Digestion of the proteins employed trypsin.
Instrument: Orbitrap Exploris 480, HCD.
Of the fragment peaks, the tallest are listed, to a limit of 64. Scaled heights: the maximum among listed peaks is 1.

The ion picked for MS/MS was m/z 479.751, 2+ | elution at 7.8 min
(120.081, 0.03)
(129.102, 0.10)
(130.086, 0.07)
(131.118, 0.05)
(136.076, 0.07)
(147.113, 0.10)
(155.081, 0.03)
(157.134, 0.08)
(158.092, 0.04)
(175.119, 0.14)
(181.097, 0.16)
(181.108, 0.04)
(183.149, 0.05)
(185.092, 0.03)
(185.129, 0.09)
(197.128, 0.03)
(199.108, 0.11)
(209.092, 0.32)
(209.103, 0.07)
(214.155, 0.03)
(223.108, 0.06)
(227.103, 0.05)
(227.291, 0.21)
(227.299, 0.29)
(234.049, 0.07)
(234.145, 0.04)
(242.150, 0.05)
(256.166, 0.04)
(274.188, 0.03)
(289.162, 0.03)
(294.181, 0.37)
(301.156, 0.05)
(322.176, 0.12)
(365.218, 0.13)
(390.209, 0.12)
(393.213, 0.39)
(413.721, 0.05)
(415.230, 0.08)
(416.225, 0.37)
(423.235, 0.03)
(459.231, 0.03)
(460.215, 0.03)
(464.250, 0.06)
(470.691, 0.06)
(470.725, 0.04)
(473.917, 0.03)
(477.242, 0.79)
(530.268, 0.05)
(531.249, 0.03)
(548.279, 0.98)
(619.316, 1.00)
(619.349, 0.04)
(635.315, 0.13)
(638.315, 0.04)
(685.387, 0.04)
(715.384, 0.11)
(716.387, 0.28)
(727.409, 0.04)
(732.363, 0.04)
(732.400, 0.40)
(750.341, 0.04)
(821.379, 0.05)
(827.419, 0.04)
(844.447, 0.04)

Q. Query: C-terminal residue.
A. R = arginine.

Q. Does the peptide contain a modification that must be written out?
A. Nope.

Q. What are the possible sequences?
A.
1) EPIAASTNR - high, 99%

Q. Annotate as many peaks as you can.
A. 175.119 y1; 289.162 y2; 390.209 y3; 477.242 y4; 548.279 y5; 619.316 y6; 732.400 y7; 415.230 y8^2; 227.103 b2; 158.092 y1-NH3; 459.231 y4-H2O; 460.215 y4-NH3; 530.268 y5-H2O; 531.249 y5-NH3; 301.156 y6-H2O^2; 209.092 b2-H2O; 322.176 b3-H2O; 393.213 b4-H2O; 464.250 b5-H2O; 199.108 a2; 157.134 int IA-CO; 185.129 int IA; 256.166 int IAA

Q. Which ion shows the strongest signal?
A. Ion: y6. m/z: 619.316. Corresponds to the last 6 residues (AASTNR), charge 1+.

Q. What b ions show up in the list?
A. b2.

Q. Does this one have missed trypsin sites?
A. No missed sites.